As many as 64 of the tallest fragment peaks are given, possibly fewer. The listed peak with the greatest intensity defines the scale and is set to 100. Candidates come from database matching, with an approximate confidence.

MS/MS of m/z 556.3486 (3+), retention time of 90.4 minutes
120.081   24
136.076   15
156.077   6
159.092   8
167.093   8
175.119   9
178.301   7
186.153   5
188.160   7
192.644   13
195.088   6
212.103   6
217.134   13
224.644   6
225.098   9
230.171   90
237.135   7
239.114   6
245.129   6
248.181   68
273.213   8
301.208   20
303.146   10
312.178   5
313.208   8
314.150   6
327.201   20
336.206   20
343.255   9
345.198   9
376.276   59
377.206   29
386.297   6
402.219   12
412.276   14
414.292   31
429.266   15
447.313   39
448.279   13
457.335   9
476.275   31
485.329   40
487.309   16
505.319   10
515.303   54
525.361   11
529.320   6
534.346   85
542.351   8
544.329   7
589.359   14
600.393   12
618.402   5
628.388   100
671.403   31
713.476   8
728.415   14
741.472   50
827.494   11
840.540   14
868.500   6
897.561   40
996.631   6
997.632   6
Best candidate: (+229.16)-DGLLIVGVHSAK(+229.16), confident
Modified residues: a TMT 6/10/11-plex tag on the N-terminus and a TMT 6/10/11-plex tag on K12
Elemental formula: C70[13C]8H133N17[15N]2O20
Error: +3.4 ppm
Explained intensity: 56%
Bond coverage: 11 of 11
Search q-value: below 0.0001
Source protein: NHL repeat-containing protein 2 (Nhlrc2, Q8BZW8)
Position in protein: 111-122
Taxon: Mus musculus
Measured neutral mass: 1666.024 Da
Order not fixed by the main ion series: none
Assigned peaks:
120.081   24 [?]
136.076   15 [?]
156.077   6 [?]
159.092   8 [?]
167.093   8 [?]
175.119   9 [?]
178.301   7 [?]
186.153   5 [?]
188.160   7 [?]
192.644   13 [?]
195.088   6 [?]
212.103   6 [?]
217.134   13 [?]
224.644   6 [?]
225.098   9 [HS internal]
230.171   90 [tag ion]
237.135   7 [VH internal]
239.114   6 [?]
245.129   6 [?]
248.181   68 [?]
273.213   8 [?]
301.208   20 [?]
303.146   10 [?]
312.178   5 [?]
313.208   8 [?]
314.150   6 [?]
327.201   20 [y4-18^2+]
336.206   20 [y4^2+]
343.255   9 [?]
345.198   9 [b1]
376.276   59 [y1]
377.206   29 [?]
386.297   6 [?]
402.219   12 [b2]
412.276   14 [?]
414.292   31 [?]
429.266   15 [?]
447.313   39 [y2]
448.279   13 [?]
457.335   9 [?]
476.275   31 [?]
485.329   40 [?]
487.309   16 [a3]
505.319   10 [?]
515.303   54 [b3]
525.361   11 [?]
529.320   6 [?]
534.346   85 [y3]
542.351   8 [?]
544.329   7 [?]
589.359   14 [?]
600.393   12 [a4]
618.402   5 [?]
628.388   100 [b4]
671.403   31 [y4]
713.476   8 [a5]
728.415   14 [?]
741.472   50 [b5]
827.494   11 [y6]
840.540   14 [b6]
868.500   6 [?]
897.561   40 [b7]
996.631   6 [b8]
997.632   6 [b8 isotope]

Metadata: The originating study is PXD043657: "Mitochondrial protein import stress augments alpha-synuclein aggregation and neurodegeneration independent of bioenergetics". The sample analysed here came from Mus musculus. Recorded for this sample: material: spinal cord, Triton X-100 insoluble fraction; extract: 0.5% Triton X-100 insoluble fraction. Protein cleavage by trypsin. Instrument: Orbitrap Fusion Lumos.